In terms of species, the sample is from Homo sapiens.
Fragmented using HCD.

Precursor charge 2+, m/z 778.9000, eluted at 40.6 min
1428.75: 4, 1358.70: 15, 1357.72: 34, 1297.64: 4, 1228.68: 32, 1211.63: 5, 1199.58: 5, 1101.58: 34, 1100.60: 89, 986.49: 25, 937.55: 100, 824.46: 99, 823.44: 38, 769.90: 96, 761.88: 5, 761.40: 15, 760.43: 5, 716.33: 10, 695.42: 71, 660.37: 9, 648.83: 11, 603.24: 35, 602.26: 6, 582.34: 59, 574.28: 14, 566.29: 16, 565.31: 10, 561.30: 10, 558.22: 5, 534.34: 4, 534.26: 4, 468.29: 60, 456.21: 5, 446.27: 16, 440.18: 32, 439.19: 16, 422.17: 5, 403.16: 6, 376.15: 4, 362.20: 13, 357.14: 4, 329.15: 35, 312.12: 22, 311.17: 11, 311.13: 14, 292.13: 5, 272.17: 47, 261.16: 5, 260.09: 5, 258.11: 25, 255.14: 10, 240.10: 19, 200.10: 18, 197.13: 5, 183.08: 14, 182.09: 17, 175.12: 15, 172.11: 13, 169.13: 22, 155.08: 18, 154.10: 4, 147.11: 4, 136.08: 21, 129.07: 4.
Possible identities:
  QAEQYLEINPVPR [highly likely]
Modifications: none
Matched intensity: 77%
Backbone bonds with an ion: 11 of 12
Protein match: Carboxylesterase 3 (CES3, Q6UWW8)
Organism: Homo sapiens
Precursor neutral mass: 1555.785 Da
Residues whose order the peaks leave open: P10-V11
Ions assigned:
1428.75: 4 = y12, 1358.70: 15 = none, 1357.72: 34 = y11, 1297.64: 4 = none, 1228.68: 32 = y10, 1211.63: 5 = y10-NH3, 1199.58: 5 = none, 1101.58: 34 = none, 1100.60: 89 = y9, 986.49: 25 = none, 937.55: 100 = y8, 824.46: 99 = y7, 823.44: 38 = none, 769.90: 96 = precursor-H2O(2+), 761.88: 5 = none, 761.40: 15 = none, 760.43: 5 = none, 716.33: 10 = b6-NH3, 695.42: 71 = y6, 660.37: 9 = none, 648.83: 11 = none, 603.24: 35 = b5-NH3, 602.26: 6 = b5-H2O, 582.34: 59 = y5, 574.28: 14 = none, 566.29: 16 = none, 565.31: 10 = y5-NH3, 561.30: 10 = none, 558.22: 5 = none, 534.34: 4 = none, 534.26: 4 = none, 468.29: 60 = y4, 456.21: 5 = none, 446.27: 16 = none, 440.18: 32 = b4-NH3, 439.19: 16 = b4-H2O, 422.17: 5 = none, 403.16: 6 = none, 376.15: 4 = none, 362.20: 13 = none, 357.14: 4 = none, 329.15: 35 = b3, 312.12: 22 = b3-NH3, 311.17: 11 = internal NPV, 311.13: 14 = b3-H2O, 292.13: 5 = internal QY, 272.17: 47 = y2, 261.16: 5 = none, 260.09: 5 = none, 258.11: 25 = internal EQ, 255.14: 10 = y2-NH3, 240.10: 19 = internal EQ-H2O, 200.10: 18 = b2, 197.13: 5 = internal PV, 183.08: 14 = b2-NH3, 182.09: 17 = b2-H2O, 175.12: 15 = y1, 172.11: 13 = a2, 169.13: 22 = internal PV-CO, 155.08: 18 = none, 154.10: 4 = none, 147.11: 4 = none, 136.08: 21 = Y immonium, 129.07: 4 = none.